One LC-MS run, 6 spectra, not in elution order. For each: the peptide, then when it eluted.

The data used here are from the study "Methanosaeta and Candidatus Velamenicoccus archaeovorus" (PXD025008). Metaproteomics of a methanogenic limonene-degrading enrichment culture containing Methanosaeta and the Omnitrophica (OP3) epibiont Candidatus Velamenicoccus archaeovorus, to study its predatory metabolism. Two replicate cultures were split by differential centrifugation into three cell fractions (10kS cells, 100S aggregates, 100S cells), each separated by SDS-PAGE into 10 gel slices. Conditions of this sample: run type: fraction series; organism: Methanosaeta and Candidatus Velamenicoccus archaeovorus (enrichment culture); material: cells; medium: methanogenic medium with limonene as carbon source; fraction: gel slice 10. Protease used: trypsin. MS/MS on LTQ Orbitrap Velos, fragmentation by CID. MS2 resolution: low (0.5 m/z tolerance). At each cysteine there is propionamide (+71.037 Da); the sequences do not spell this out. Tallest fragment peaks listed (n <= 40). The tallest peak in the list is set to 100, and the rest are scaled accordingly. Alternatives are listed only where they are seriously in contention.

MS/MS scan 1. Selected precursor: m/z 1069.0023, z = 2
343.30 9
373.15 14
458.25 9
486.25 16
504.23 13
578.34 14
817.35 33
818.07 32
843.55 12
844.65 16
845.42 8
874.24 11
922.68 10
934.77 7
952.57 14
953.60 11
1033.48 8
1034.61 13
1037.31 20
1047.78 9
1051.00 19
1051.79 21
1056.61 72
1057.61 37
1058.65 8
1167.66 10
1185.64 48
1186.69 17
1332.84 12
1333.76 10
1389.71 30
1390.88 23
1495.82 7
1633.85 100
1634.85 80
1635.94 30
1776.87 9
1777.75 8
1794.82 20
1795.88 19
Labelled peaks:
  343.30 y(3) +PVK
  844.65 y(7)
  1056.61 y(9) +PD
  1185.64 y(10) +E
  1332.84 y(11) +F
  1389.71 y(12) +G
  1633.85 y(14) +PF
  817.35 y(14) 2+
  874.24 y(15) 2+ +L
  504.23 b(4)
  952.57 b(8)
  1495.82 b(13)
  1794.82 b(15) +WL
  1167.66 y(10)-H2O
  373.15 b(3)-H2O
  486.25 b(4)-H2O
  1776.87 b(15)-H2O
  1057.61 y(9) isotope
  1186.69 y(10) isotope
  1333.76 y(11) isotope
  1390.88 y(12) isotope
  1634.85 y(14) isotope
  1795.88 b(15) isotope
Suggested sequence: EM(+15.99)NLPFGFEPDSDWLPVK
Probability: 0.99
tR = 74.7 min

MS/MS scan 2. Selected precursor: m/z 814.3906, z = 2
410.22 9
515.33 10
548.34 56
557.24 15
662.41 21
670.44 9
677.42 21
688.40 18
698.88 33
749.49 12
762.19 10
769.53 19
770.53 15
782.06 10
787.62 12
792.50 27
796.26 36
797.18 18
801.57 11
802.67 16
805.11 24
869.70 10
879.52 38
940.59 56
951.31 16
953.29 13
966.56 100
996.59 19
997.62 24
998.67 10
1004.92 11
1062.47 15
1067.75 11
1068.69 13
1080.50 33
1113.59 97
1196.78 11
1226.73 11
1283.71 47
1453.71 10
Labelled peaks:
  548.34 y(4)
  677.42 y(5) +E
  792.50 y(6) +D
  879.52 y(7) +S
  966.56 y(8) +S
  1113.59 y(9) +F
  557.24 y(9) 2+
  1226.73 y(10) +L
  1283.71 y(11) +G
  698.88 y(12) 2+ +I
  515.33 b(5)
  662.41 b(6) +F
  749.49 b(7) +S
  1080.50 b(10) +SDE
  1453.71 b(13) +PLY
  1062.47 b(10)-H2O
Suggested sequence: GCIGLFSSDEPLYR
Probability: 0.99
tR = 60.1 min

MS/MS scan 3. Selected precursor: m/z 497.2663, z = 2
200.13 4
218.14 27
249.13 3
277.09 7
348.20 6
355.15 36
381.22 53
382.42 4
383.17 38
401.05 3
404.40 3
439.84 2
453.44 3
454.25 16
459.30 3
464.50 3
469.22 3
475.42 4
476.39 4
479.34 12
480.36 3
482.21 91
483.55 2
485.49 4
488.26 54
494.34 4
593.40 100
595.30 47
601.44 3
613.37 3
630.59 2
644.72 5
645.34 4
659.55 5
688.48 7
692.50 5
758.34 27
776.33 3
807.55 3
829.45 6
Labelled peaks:
  218.14 y(2) +AK
  381.22 y(3) +Y
  494.34 y(4) +L
  593.40 y(5) +V
  692.50 y(6) +V
  807.55 y(7) +D
  404.40 y(7) 2+
  401.05 b(4)
  613.37 b(6) +VL
  776.33 b(7) +Y
  200.13 y(2)-H2O
  383.17 b(4)-H2O
  482.21 b(5)-H2O
  595.30 b(6)-H2O
  758.34 b(7)-H2O
  829.45 b(8)-H2O
  488.26 parent-H2O 2+
  382.42 y(3) isotope
Suggested sequence: EGDVVLYAK
Probability: 0.99
tR = 29.4 min

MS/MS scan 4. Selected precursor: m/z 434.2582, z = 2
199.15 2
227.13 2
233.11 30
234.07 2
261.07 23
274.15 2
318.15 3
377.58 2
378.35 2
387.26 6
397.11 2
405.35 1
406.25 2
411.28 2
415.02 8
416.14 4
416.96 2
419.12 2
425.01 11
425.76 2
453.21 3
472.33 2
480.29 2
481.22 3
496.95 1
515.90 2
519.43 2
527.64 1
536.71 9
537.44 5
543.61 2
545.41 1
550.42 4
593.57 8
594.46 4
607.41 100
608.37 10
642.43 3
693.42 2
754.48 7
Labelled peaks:
  274.15 y(2) +VR
  387.26 y(3) +L
  550.42 y(4) +Y
  607.41 y(5) +G
  754.48 y(6) +F
  261.07 b(2) +LF
  318.15 b(3) +G
  481.22 b(4) +Y
  233.11 a(2)
  453.21 a(4)
  425.01 parent-H2O 2+
  608.37 y(5) isotope
Suggested sequence: LFGYLVR
Probability: 0.99
tR = 48.9 min

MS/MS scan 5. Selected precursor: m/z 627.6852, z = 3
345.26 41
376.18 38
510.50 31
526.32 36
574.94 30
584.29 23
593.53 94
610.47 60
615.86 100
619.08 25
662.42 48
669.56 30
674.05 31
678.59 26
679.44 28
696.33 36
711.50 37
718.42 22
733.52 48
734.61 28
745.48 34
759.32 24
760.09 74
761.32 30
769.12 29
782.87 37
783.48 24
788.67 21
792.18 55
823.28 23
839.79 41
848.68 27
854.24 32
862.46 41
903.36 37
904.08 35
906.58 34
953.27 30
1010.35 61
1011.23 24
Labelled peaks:
  345.26 y(3) +GIR
  662.42 y(6) +DTT
  733.52 y(7) +A
  862.46 y(8) +E
  593.53 y(11) 2+ +PLI
  678.59 y(13) 2+ +GL
  792.18 y(15) 2+ +NI
  848.68 y(16) 2+ +I
  526.32 b(5)
  696.33 b(7) +GL
  906.58 b(9) +PL
  510.50 b(10) 2+ +I
  574.94 b(11) 2+ +E
  610.47 b(12) 2+ +A
  718.42 b(14) 2+ +DT
  769.12 b(15) 2+ +T
  854.24 b(17) 2+ +GI
  669.56 y(13)-H2O 2+
  679.44 b(7)-NH3
  760.09 b(15)-H2O 2+
  788.67 b(16)-H2O 2+
  734.61 y(7) isotope
Suggested sequence: NAINIGLPLIEADTTGIR
Probability: 0.99
tR = 72.1 min

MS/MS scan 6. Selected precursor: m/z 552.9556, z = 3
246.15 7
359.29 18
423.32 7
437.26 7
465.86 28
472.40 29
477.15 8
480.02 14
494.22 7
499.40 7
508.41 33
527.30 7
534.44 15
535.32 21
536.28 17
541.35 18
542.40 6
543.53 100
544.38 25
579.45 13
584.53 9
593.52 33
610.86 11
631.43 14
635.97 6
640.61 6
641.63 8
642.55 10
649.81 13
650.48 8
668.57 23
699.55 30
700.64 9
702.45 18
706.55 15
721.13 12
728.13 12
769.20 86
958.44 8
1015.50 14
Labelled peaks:
  246.15 y(2) +AR
  359.29 y(3) +L
  472.40 y(4) +L
  543.53 y(5) +A
  642.55 y(6) +V
  699.55 y(7) +G
  610.86 y(12) 2+
  668.57 y(13) 2+ +D
  437.26 b(3) +CFD
  423.32 b(7) 2+
  958.44 b(8) +L
  480.02 b(8) 2+
  1015.50 b(9) +G
  508.41 b(9) 2+
  593.52 b(11) 2+ +VA
  649.81 b(12) 2+ +L
  706.55 b(13) 2+ +L
  499.40 b(9)-H2O 2+
  584.53 b(11)-H2O 2+
  544.38 y(5) isotope
  700.64 y(7) isotope
Suggested sequence: CFDVHDGLGVALLAR
Probability: 0.99
tR = 62.3 min